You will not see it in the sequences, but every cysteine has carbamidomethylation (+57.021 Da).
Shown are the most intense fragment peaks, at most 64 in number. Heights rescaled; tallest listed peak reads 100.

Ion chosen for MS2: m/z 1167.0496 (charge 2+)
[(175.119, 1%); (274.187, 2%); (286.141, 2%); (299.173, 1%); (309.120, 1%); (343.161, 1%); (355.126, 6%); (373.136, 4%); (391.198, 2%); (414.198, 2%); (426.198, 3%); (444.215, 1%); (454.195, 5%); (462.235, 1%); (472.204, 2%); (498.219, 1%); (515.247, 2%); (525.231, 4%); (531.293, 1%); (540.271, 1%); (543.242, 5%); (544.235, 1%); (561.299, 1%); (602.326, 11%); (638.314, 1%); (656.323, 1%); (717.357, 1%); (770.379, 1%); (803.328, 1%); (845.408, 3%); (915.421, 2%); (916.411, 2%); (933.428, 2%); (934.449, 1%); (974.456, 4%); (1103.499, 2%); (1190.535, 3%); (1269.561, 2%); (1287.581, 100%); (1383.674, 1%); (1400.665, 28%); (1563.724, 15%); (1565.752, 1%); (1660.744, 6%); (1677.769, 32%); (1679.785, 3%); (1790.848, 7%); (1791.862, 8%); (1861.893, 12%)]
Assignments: 175.119 y_1 | 274.187 y_2 | 531.293 y_4 | 602.326 y_5 | 717.357 y_6 | 845.408 y_7 | 974.456 y_8 | 1103.499 y_9 | 1190.535 y_10 | 1287.581 y_11 | 1400.665 y_12 | 1563.724 y_13 | 1677.769 y_14 | 1790.848 y_15 | 1861.893 y_16 | 373.136 b_4 | 472.204 b_5 | 543.242 b_6 | 656.323 b_7 | 933.428 b_9 | 1269.561 y_11-H2O | 1660.744 y_14-NH3 | 355.126 b_4-H2O | 454.195 b_5-H2O | 525.231 b_6-H2O | 638.314 b_7-H2O | 915.421 b_9-H2O | 916.411 b_9-NH3 | 515.247 a_6 | 286.141 int ADV | 299.173 int AIN | 343.161 int GADV | 391.198 int INY | 462.235 int AINY | 1791.862 y_15 iso1
Possible sequences:
- EGADVAINYLPSEEQDAQEVR (confidence 0.99)
PTMs: none | Elemental formula: C98H153N27O39 | Monoisotopic mass: 2332.0819 Da | Bond coverage: 16 of 20 | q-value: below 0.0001 | Stretches of unproven order: E1-D4, Q18-E19

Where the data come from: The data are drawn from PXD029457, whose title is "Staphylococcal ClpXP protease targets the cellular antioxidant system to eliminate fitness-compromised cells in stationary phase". The sample comes from Staphylococcus aureus. Protease: trypsin. Instrument | Orbitrap Fusion Lumos.